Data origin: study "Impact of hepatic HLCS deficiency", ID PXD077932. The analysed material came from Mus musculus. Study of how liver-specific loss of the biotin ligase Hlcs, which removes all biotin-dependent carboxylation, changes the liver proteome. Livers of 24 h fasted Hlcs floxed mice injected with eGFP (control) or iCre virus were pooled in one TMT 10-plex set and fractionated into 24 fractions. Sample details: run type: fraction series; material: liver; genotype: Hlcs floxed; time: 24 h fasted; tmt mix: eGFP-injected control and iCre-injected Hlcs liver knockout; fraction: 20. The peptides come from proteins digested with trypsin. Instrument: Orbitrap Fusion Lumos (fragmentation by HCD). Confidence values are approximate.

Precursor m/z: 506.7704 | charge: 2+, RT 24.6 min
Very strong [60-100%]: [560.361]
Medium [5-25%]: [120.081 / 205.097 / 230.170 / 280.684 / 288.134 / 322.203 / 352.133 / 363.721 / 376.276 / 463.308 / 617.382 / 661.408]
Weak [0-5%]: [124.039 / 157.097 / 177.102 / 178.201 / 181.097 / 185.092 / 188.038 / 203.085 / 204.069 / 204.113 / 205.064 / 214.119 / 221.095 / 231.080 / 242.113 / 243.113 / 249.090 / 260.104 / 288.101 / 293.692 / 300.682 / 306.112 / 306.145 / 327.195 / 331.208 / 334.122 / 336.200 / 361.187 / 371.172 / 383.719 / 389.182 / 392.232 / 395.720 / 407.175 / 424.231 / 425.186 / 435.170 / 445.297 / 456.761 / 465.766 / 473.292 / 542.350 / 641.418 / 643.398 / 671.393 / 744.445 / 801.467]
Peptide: FGM[+15.9949]TPSK[+229.1629]
Probability correct: 0.99
Mods: oxidation on M3 and a TMT 6/10/11-plex tag on K7
Chemical formula: C42[13C]4H74N9[15N]O13S
Precursor error: +0.0 ppm
Explained intensity: 79%
Bond coverage: 5 of 6
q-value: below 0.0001
Protein match: Transitional endoplasmic reticulum ATPase (Vcp, Q01853)
Residues: 506-512
Matched peaks: 376.276 y1 | 463.308 y2 | 560.361 y3 | 661.408 y4 | 331.208 y4^2+ | 205.097 b2 | 352.133 b3 | 445.297 y2-H2O | 542.350 y3-H2O | 643.398 y4-H2O | 322.203 y4-H2O^2+ | 744.445 y5-CH4SO | 395.720 y5-H2O^2+ | 801.467 y6-CH4SO | 424.231 y6-H2O^2+ | 288.134 b3-CH4SO | 334.122 b3-H2O | 389.182 b4-CH4SO | 435.170 b4-H2O | 177.102 a2 | 157.097 internal PS-CO | 185.092 internal PS | 205.064 internal GM[+15.9949] | 221.095 internal M[+15.9949]T-CO | 231.080 internal M[+15.9949]T-H2O | 249.090 internal M[+15.9949]T | 288.101 internal GM[+15.9949]T-H2O | 306.112 internal GM[+15.9949]T | 120.081 imm(F) | 230.170 cleaved tag